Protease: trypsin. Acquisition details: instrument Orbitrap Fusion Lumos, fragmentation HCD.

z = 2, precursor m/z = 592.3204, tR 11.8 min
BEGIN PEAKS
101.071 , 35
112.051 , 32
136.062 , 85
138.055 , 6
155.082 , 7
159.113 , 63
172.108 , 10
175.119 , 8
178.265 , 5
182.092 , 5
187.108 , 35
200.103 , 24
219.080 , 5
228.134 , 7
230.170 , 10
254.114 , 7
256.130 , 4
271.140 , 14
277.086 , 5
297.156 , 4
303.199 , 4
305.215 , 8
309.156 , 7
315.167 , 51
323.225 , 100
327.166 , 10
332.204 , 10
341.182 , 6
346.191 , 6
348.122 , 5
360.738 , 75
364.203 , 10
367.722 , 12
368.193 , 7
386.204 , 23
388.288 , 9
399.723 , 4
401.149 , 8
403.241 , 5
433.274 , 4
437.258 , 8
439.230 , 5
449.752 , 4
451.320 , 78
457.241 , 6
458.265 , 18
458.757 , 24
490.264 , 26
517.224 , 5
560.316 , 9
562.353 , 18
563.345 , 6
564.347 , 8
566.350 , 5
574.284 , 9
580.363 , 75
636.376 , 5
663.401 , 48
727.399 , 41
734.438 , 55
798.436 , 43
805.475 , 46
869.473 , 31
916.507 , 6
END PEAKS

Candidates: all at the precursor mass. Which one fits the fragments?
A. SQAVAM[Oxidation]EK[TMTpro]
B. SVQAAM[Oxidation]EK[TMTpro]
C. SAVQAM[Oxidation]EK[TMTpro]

B, sequence SVQAAM[Oxidation]EK[TMTpro]. b and y ions matched in the spectrum: 7 for A, 10 for B and 7 for C.

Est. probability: 99%
Marked peaks: 451.320 (y1) | 580.363 (y2) | 727.399 (y3) | 798.436 (y4) | 399.723 (y4^2) | 869.473 (y5) | 187.108 (b2) | 315.167 (b3) | 386.204 (b4) | 457.241 (b5) | 562.353 (y2-H2O) | 663.401 (y3-CH4SO) | 734.438 (y4-CH4SO) | 367.722 (y4-CH4SO^2) | 805.475 (y5-CH4SO) | 490.264 (y6-H2O^2) | 297.156 (b3-H2O) | 368.193 (b4-H2O) | 439.230 (b5-H2O) | 159.113 (a2) | 271.140 (internal-QAA) | 348.122 (internal-AM[Oxidation]E) | 101.071 (imm Q) | 305.215 (whole tag)